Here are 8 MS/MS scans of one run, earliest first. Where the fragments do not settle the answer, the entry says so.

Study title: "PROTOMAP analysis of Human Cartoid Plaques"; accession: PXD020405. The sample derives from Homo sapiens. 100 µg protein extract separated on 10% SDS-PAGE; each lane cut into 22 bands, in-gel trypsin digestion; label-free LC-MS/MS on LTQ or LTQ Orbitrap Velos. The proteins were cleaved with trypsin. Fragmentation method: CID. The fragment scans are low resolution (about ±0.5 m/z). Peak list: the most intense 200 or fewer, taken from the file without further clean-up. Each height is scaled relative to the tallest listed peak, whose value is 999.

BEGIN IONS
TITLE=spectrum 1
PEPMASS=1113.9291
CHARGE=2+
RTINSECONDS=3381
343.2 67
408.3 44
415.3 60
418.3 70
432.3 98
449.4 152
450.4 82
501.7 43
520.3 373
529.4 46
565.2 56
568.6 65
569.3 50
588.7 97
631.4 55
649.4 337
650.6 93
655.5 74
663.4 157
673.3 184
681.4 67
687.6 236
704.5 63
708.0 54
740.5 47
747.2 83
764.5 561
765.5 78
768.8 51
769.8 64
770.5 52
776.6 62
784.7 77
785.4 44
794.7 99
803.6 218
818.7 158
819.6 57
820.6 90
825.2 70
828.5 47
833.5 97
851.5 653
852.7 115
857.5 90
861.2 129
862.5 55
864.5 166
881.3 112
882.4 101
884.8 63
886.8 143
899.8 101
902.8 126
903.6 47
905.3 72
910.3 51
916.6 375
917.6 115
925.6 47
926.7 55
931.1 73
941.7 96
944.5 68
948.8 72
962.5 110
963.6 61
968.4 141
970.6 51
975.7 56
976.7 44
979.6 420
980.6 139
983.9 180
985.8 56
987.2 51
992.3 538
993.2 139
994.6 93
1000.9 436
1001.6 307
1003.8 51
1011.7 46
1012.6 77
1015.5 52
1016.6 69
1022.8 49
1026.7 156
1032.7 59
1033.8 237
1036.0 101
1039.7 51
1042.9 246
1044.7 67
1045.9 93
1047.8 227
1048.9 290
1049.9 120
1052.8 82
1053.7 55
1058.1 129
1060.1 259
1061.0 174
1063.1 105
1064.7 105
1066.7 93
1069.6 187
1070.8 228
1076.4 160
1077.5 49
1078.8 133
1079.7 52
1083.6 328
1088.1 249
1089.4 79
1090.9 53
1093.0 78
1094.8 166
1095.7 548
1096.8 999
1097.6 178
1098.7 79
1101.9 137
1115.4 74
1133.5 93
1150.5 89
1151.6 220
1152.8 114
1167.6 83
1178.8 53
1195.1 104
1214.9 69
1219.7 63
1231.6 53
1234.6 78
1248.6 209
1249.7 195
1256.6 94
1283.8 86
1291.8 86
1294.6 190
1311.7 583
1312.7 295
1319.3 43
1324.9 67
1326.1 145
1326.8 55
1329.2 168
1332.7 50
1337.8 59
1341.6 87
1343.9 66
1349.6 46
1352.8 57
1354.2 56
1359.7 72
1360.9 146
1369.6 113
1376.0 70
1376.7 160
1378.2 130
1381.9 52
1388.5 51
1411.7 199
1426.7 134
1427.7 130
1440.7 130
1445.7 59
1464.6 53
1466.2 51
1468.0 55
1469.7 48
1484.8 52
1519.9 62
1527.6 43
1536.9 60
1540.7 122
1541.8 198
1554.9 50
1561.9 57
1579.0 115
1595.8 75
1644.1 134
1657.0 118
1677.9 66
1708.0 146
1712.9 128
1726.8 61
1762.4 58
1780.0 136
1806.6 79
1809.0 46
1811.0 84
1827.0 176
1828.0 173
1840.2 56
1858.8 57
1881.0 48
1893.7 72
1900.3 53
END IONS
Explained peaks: none made
Suggested sequence: unidentified

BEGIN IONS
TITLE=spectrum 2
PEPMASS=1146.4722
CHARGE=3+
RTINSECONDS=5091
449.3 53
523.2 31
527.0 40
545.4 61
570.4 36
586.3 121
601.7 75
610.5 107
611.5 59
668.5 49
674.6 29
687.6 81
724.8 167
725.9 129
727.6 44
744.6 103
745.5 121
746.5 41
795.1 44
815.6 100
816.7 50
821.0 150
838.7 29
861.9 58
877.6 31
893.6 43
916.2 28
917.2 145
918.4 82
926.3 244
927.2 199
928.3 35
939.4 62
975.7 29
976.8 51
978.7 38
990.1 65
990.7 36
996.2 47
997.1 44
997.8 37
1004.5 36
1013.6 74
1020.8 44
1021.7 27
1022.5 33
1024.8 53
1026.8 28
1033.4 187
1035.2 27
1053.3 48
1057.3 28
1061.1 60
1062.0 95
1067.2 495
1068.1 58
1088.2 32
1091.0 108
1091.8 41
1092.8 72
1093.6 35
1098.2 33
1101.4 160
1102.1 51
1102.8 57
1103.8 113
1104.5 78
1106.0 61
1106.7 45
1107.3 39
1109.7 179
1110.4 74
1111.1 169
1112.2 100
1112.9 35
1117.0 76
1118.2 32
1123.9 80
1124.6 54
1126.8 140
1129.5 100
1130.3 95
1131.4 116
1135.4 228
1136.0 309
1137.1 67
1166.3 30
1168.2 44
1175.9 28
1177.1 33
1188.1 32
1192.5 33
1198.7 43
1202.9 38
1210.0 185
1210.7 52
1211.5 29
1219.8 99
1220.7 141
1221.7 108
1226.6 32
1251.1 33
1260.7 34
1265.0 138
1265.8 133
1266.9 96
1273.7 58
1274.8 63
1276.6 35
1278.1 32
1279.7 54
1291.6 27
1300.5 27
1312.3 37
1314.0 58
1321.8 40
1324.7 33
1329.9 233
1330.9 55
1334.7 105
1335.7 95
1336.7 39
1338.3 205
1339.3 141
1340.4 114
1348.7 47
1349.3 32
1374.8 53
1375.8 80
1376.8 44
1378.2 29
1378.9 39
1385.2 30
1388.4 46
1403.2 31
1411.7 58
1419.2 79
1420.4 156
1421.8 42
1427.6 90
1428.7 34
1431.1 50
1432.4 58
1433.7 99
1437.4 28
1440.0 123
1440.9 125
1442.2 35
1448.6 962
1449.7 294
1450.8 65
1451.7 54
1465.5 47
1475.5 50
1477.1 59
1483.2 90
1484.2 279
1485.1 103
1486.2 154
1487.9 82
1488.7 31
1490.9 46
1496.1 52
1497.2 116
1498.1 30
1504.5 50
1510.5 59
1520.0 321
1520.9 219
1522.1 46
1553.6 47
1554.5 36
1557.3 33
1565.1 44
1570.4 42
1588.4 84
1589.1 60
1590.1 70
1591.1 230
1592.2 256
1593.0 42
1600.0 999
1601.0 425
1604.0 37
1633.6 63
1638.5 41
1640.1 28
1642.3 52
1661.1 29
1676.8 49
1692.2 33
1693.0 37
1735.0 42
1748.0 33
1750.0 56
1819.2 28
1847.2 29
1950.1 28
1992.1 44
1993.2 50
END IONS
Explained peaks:
| m/z | ion |
|---|---|
| 449.3 | y3 |
| 586.3 | y4 |
| 815.6 | y7 |
| 610.5 | y10^2+ |
| 1334.7 | y11 |
| 926.3 | y15^2+ |
| 1483.2 | y25^2+ |
| 1486.2 | b26-H2O^2+ |
| 816.7 | y7 M+1 |
| 1335.7 | y11 M+1 |
Suggested sequence: IQC(cam)AAGYEQSEHNVC(cam)QDIDEC(pam)TAGTHNC(cam)R
Match confidence: 0.35

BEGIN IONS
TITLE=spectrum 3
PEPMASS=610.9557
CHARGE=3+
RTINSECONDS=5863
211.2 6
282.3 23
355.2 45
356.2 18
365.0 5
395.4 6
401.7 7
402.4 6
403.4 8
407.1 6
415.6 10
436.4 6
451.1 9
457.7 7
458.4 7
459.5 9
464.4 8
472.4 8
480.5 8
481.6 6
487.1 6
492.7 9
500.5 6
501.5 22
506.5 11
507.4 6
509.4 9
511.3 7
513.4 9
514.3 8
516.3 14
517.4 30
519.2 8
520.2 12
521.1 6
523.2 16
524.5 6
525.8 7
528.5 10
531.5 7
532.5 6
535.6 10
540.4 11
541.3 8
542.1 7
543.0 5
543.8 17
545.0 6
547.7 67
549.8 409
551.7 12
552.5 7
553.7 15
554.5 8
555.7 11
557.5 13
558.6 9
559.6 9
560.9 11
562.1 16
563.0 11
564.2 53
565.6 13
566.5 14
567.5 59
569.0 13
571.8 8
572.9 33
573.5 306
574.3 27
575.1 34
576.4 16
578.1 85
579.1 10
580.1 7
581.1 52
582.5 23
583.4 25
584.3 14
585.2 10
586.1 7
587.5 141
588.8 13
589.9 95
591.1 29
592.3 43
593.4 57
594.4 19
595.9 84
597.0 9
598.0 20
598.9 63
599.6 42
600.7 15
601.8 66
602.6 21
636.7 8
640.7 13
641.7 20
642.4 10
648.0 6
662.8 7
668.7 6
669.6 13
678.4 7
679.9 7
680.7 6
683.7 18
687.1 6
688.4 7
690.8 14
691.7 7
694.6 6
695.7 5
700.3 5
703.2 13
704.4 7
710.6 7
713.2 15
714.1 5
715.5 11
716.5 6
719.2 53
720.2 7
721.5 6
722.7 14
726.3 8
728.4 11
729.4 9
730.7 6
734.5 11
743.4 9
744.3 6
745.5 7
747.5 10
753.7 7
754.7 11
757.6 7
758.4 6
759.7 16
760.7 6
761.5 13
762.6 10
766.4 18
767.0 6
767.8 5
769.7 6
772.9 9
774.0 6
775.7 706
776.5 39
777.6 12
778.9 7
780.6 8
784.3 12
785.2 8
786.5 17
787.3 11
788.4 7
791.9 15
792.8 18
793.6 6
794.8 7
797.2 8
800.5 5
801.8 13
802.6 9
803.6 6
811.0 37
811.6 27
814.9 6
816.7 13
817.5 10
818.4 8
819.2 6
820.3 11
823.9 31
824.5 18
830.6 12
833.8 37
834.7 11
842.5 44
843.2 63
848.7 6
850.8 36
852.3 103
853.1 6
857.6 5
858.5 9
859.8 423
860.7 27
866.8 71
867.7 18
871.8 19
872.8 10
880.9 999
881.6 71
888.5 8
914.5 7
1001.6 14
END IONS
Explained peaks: none made
Suggested sequence: not identified

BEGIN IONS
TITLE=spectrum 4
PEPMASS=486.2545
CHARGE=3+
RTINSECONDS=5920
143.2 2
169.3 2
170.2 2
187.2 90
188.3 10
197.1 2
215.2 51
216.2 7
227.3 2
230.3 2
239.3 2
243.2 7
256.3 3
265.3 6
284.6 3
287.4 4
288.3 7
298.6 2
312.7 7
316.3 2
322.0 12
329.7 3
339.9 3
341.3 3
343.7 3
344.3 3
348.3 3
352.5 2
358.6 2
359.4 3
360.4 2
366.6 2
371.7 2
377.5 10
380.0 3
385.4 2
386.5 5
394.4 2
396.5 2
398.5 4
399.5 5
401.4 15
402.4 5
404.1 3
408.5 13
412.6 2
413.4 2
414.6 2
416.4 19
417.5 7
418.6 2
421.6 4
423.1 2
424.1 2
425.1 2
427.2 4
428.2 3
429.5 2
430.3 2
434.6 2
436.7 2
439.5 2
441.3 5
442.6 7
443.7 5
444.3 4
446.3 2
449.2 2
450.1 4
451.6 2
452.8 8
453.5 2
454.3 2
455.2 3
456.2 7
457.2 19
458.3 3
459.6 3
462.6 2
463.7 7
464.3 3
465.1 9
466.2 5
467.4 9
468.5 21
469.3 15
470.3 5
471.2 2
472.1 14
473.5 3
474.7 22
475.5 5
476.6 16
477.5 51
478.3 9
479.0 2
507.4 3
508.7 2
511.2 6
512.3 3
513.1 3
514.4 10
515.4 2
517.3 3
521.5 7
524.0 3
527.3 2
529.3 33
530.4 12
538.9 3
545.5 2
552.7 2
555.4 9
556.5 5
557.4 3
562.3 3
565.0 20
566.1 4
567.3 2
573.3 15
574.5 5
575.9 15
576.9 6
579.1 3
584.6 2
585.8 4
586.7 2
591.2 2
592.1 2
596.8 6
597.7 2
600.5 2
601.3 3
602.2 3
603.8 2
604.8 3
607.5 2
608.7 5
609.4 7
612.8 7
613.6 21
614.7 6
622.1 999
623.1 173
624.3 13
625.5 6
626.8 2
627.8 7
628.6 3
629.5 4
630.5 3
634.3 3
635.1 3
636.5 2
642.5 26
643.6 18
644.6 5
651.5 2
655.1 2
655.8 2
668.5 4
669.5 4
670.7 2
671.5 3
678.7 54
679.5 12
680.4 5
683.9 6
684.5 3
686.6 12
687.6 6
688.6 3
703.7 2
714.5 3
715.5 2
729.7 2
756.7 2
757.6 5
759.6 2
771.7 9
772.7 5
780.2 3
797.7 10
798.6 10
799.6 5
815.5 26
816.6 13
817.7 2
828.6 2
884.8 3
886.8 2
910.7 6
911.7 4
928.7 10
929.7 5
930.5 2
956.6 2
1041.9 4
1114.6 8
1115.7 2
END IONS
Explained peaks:
| m/z | ion |
|---|---|
| 622.1 | y10^2+ |
| 678.7 | y11^2+ |
| 215.2 | b2 |
| 613.6 | y10-NH3^2+ |
| 187.2 | a2 |
Suggested sequence: TITRQM(ox)SFDLTK
Match confidence: 0.30
Also possible: TR(me)NQDEGILPSGR 0.30; TRNQD(me)EGILPSGR 0.05

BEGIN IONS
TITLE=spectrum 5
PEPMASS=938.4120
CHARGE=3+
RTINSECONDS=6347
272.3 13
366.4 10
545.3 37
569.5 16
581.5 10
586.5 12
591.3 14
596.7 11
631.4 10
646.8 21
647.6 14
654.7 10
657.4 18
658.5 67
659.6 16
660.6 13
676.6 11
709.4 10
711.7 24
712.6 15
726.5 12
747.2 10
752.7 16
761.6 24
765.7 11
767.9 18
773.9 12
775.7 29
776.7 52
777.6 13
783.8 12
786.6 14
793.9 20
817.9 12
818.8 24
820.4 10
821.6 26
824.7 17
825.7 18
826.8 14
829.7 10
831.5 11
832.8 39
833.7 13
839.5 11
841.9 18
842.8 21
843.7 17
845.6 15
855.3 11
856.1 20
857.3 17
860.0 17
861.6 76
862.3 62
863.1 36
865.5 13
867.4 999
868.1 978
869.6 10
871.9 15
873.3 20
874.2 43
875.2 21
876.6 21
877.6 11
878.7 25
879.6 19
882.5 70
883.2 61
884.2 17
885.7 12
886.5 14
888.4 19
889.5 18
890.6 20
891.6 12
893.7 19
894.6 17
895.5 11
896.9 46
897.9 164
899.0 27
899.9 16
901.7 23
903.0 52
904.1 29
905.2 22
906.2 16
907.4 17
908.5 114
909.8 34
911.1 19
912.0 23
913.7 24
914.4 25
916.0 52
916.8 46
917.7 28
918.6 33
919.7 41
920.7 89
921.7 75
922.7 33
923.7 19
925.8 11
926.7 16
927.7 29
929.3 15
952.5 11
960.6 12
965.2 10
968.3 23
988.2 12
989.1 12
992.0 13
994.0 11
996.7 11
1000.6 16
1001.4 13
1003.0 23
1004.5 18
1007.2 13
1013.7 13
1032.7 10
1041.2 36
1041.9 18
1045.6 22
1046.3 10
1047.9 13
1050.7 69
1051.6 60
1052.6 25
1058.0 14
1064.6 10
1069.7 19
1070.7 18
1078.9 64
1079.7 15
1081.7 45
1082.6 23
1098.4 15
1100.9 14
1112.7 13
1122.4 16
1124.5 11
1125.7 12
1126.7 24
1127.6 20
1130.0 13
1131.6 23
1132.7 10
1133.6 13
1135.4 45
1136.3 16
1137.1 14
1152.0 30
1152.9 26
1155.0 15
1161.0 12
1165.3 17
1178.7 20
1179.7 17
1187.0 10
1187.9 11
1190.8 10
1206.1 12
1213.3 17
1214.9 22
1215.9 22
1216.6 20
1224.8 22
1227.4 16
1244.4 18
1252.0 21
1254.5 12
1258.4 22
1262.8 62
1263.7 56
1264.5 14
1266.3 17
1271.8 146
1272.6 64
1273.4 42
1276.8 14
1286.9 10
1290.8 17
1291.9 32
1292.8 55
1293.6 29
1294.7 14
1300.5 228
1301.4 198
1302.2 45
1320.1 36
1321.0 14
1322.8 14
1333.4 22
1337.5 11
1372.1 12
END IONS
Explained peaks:
| m/z | ion |
|---|---|
| 545.3 | y4 |
| 658.5 | y5 |
| 821.6 | y6 |
| 878.7 | y7 |
| 1050.7 | y9 |
| 1292.8 | y11 |
| 776.7 | y13^2+ |
| 1300.5 | y22^2+ |
| 867.4 | y22^3+ |
| 1131.6 | b10 |
| 761.6 | b13^2+ |
| 1271.8 | b22^2+ |
| 659.6 | y5 M+1 |
| 1132.7 | b10 M+1 |
| 1293.6 | y11 M+1 |
Suggested sequence: TIPEAC(cam)RGDMMC(cam)VNQN(deam)GGYLC(cam)IPR
Match confidence: 0.95
Explained intensity: 25%

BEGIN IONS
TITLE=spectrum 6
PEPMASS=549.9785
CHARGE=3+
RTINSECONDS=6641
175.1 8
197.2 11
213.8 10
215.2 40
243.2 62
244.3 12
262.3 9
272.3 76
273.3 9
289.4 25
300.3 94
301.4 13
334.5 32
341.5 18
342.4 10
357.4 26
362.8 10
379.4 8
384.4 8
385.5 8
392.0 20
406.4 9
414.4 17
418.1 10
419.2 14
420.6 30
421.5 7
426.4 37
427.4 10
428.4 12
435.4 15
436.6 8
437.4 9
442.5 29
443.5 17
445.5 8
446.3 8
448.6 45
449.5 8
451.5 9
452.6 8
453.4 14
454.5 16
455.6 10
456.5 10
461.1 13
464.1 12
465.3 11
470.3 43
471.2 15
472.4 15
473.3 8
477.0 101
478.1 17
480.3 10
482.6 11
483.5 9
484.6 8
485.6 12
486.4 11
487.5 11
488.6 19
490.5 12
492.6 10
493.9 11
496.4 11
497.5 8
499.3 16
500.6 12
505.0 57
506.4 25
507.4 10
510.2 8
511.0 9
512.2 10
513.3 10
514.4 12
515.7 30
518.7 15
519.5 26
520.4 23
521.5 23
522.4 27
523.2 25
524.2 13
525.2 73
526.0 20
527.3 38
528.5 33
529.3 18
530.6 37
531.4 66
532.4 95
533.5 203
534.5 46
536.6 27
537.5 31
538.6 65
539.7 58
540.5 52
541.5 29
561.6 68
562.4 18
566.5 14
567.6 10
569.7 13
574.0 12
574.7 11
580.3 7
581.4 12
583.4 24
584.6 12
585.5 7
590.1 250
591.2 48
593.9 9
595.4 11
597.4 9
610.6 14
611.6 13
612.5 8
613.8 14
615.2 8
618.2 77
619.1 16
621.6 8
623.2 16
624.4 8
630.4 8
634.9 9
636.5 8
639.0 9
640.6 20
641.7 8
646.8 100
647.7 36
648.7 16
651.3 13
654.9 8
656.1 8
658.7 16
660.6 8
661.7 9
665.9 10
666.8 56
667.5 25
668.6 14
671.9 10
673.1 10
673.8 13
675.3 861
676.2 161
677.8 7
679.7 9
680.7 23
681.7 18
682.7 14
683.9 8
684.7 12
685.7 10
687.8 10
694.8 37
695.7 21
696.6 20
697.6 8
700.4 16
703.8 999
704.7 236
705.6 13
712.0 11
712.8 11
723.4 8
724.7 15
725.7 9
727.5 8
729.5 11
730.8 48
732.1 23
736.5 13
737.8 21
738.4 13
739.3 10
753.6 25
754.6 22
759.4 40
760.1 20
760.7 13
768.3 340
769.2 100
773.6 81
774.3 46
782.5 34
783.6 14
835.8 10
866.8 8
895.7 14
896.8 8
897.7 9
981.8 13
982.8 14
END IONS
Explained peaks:
| m/z | ion |
|---|---|
| 667.5 | y5 |
| 782.5 | y6 |
| 675.3 | y11^2+ |
| 768.3 | y12^2+ |
| 300.3 | b2 |
| 527.3 | b4 |
| 753.6 | b6 |
| 668.6 | y5 M+1 |
| 783.6 | y6 M+1 |
Suggested sequence: LE(cam)NLLLLDLQHNR
Match confidence: 0.25
Also possible: LENLLLLD(cam)LQHNR 0.20
The site of the modification is ambiguous.

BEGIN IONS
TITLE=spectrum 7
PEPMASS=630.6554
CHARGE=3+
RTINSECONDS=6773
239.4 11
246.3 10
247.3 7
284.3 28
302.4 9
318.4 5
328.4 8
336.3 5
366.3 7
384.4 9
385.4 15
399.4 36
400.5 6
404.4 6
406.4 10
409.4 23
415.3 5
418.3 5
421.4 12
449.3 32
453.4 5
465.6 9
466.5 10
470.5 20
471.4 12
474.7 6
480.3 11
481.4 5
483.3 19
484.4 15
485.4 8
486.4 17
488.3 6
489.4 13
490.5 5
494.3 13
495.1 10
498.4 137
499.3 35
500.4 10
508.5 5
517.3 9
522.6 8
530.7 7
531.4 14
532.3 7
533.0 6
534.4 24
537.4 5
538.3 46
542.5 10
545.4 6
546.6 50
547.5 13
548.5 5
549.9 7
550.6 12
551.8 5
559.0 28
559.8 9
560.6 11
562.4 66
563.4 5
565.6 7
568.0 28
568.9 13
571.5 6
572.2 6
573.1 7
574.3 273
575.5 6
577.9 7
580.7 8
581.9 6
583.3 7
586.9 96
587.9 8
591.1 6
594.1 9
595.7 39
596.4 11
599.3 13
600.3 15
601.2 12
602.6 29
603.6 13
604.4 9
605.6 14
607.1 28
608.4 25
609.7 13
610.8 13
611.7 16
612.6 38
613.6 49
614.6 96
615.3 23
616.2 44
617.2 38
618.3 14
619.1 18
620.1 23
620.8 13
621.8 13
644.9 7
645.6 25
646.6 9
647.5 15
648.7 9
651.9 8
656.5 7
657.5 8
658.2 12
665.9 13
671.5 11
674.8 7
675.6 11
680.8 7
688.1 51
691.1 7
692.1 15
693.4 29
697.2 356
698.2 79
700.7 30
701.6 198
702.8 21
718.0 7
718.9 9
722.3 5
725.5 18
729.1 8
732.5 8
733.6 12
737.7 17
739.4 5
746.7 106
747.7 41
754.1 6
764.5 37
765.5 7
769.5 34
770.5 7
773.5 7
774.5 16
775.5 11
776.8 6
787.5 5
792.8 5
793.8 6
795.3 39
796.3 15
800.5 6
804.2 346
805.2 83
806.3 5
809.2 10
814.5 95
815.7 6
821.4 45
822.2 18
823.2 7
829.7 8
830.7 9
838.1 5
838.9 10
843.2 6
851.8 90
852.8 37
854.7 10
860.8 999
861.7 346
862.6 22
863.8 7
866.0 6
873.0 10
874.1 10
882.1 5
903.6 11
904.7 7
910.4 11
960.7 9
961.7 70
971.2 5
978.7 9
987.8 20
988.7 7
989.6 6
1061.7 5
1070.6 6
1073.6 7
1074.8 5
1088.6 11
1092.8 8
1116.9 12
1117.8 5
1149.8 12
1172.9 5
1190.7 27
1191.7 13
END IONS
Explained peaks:
| m/z | ion |
|---|---|
| 559.0 | y12^2+ |
| 697.2 | y14^2+ |
| 746.7 | y15^2+ |
| 804.2 | y16^2+ |
| 860.8 | y17^2+ |
| 284.3 | b3 |
| 399.4 | b4 |
| 498.4 | b5 |
| 1190.7 | b11 |
| 701.6 | b14^2+ |
| 614.6 | y13-H2O^2+ |
| 586.9 | b11-H2O^2+ |
| 851.8 | y17-H2O^2+ or y17-NH3^2+ |
| 400.5 | b4 M+1 |
| 499.3 | b5 M+1 |
| 1191.7 | b11 M+1 |
Suggested sequence: AVLDVFEEGTEAS(-h2o)AATAVK
Match confidence: 0.35
Also possible: AVLDVFEEGTE(-h2o)ASAATAVK 0.25; AVLDVFEEGT(-h2o)EASAATAVK 0.25
The site of the modification is ambiguous.

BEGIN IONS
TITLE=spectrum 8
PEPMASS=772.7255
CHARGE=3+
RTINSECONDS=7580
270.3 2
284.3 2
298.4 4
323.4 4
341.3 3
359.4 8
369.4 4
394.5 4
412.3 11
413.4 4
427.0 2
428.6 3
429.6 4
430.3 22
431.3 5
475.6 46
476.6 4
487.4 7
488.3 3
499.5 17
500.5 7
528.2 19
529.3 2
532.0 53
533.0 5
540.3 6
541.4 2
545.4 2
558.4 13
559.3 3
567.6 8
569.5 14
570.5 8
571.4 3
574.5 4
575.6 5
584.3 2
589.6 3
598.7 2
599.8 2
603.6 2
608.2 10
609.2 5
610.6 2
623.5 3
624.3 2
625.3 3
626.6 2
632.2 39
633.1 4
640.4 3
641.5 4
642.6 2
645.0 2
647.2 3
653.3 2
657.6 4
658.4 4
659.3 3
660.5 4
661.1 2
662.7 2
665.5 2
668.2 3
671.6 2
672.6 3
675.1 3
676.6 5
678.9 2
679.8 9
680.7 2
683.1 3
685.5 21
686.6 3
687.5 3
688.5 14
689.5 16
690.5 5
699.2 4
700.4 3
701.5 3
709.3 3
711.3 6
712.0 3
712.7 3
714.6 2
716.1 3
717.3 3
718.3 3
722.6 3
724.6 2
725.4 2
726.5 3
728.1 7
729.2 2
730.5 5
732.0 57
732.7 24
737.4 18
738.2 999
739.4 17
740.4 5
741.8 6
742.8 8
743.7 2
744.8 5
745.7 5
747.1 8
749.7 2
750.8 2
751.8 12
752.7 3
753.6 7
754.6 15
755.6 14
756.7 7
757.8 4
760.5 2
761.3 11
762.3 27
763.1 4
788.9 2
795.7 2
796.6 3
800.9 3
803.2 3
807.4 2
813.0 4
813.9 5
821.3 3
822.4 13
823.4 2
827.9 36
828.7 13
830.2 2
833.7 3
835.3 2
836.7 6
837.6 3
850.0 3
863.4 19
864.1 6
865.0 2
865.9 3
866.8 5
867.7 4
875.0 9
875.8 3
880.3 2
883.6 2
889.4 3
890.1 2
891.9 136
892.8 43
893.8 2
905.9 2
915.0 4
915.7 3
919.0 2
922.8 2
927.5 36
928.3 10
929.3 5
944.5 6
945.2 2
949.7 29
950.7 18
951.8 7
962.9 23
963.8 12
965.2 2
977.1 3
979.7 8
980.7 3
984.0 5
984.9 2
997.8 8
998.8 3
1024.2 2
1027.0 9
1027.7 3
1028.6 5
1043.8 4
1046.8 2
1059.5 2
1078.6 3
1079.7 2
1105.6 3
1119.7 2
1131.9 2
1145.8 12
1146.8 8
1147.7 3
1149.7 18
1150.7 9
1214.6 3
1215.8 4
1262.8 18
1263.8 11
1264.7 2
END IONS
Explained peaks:
| m/z | ion |
|---|---|
| 430.3 | b5 |
| 949.7 | b10 |
| 475.6 | b10^2+ |
| 632.2 | b13^2+ |
| 732.0 | y13-H2O^2+ |
| 431.3 | b5 M+1 |
| 950.7 | b10 M+1 |
Suggested sequence: GTEAAGAMFLEAIPMSIPPE(cam)VK
Match confidence: 0.30
Also possible: GTEAAGAMFLEAIPM(cam)SIPPEVK 0.05
The site of the modification is ambiguous.